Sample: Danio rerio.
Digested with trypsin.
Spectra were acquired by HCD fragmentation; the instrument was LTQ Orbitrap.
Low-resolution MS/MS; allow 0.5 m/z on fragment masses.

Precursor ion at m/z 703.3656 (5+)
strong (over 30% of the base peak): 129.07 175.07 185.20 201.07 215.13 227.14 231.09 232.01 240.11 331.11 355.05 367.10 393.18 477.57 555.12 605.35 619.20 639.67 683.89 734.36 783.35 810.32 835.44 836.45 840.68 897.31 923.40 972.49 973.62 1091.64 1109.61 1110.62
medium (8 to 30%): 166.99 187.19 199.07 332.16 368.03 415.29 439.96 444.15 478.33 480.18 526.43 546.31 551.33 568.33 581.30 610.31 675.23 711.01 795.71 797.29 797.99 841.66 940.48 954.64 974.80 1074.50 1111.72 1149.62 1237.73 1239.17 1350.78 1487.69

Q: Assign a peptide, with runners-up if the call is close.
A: AC[+57.0215]VIHGGDLKDLSPEQLDDVLKHHTEIVFAR (99%)

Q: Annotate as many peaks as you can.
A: b(2) = 232.01 | y(8) = 972.49 | y(9) = 1109.61 | y(9) iso1 = 1110.62 | b(8) = 810.32 | b(3) = 331.11 | b(9) = 923.40 | y(7) = 835.44 | y(6) = 734.36 | y(5) = 605.35 | y(15)++ = 897.31 | b(13)++ = 683.89 | y(8) iso1 = 973.62 | y(1) = 175.07 | y(3) = 393.18 | y(24)+++ = 940.48 | a(6) = 610.31 | b(4) = 444.15 | y(18)++ = 1074.50 | b(5) = 581.30 | y(10) = 1237.73 | y(11) = 1350.78 | b(10)++ = 526.43 | b(15)++ = 797.29

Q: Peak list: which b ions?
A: b2, b3, b4, b5, b8, b9, b10, b13 and b15.

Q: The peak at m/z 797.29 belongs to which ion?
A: mz=797.29; ion=b(15)++; description=the first 15 residues (ACVIHGGDLKDLSPE), charge 2+

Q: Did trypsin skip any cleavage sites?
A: No cut occurred after K10 and K22, so the count is 2.

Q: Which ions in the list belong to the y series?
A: y1, y3, y5, y6, y7, y8, y9, y10, y11, y15, y18 and y24.